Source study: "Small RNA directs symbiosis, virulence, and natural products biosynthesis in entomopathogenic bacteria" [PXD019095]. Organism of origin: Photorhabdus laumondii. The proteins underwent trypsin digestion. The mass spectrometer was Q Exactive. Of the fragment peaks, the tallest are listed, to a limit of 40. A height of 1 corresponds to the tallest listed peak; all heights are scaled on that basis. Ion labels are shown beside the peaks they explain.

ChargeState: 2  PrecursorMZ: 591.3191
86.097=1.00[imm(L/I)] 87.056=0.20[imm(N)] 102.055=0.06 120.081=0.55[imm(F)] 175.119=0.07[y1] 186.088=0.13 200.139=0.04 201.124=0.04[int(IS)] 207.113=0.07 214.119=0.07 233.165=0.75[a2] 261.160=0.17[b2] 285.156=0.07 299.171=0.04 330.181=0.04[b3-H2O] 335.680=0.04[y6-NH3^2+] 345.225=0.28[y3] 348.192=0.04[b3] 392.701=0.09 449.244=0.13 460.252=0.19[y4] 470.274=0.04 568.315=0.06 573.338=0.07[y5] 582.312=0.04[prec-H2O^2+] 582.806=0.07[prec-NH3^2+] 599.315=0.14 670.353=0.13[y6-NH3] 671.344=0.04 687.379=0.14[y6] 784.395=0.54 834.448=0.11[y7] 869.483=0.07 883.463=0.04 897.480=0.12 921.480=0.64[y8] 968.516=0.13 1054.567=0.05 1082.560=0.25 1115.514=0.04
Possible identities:
* FISFNIN(+0.98)GLR, probability 0.99
Monoisotopic mass: 1180.6241 Da
Protein match: Exodeoxyribonuclease III (xthA, A0A6L9JMY2)
Residues: 3-12
Neutral mass: 1180.624 Da
Residues whose order the peaks leave open: F1-I2, G8-L9